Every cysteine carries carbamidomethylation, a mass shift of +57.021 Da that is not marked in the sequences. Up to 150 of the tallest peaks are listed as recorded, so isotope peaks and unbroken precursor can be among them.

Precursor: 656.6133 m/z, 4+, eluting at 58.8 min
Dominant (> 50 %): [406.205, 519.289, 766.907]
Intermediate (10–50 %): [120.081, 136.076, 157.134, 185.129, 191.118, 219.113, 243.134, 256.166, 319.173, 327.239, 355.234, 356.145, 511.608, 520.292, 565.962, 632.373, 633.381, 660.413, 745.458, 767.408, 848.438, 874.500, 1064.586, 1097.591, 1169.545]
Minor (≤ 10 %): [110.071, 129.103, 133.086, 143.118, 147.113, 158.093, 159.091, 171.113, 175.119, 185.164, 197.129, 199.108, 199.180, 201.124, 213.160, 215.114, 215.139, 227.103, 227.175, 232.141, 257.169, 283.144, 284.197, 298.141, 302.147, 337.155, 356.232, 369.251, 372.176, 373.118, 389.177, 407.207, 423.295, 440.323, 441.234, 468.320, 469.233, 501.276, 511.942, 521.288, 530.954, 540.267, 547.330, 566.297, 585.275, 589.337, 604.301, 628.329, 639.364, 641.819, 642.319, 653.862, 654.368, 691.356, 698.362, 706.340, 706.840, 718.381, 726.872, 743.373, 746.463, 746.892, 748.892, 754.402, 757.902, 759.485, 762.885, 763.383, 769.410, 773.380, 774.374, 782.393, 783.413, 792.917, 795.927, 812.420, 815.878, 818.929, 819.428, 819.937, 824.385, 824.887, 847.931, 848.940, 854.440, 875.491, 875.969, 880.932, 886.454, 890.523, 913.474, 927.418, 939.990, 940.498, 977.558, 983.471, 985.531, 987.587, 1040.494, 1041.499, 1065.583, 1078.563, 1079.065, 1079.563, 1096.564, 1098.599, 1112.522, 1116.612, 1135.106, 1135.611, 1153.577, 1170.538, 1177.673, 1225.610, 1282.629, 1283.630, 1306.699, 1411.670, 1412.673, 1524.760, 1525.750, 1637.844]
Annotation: a2 = 157.134; y1-NH3 = 158.093; y1 = 175.119; b2 = 185.129; y2-NH3 = 215.114; y2 = 232.141; b3 = 256.166; b3 M+1 = 257.169; internal-LAV = 284.197; internal-PEA = 298.141; y3-NH3 = 302.147; y3 = 319.173; a4 = 327.239; b4 = 355.234; internal-ELE = 372.176; y4-NH3 = 389.177; y4 = 406.205; y4 M+1 = 407.207; a5 = 440.323; b5 = 468.320; y5-H2O = 501.276; y5 = 519.289; y5 M+1 = 520.292; internal-PEALE = 540.267; y6 = 632.373; y6 M+1 = 633.381; y7 = 745.458; y7 M+1 = 746.463; b16++ = 818.929; b16++ M+1 = 819.428; b16++ M+2 = 819.937; y8 = 874.500; b18++ = 939.990; b18++ M+1 = 940.498; y18++ = 985.531; y9 = 987.587; y20++ = 1078.563; y20++ M+1 = 1079.065; y20++ M+2 = 1079.563; b11 = 1097.591; b11 M+1 = 1098.599; y21++ = 1135.106; y21++ M+1 = 1135.611
Match: ALAVLGEEGTRPEALELELLLSSGR
Match probability: 99%
PTMs: none | Chemical formula: C114H195N31O39 | Precursor error: +0.5 ppm | Explained intensity: 41% | Bonds covered: 15 of 24 | Protein match: BLOC-2 complex member HPS6 (HPS6, Q86YV9) | Order not shown by the fragments: A1-L2, G6-E7, E8-R11, P12-E16

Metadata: The sample was prepared from Homo sapiens. The digesting enzyme was trypsin. Fragmentation technique: HCD.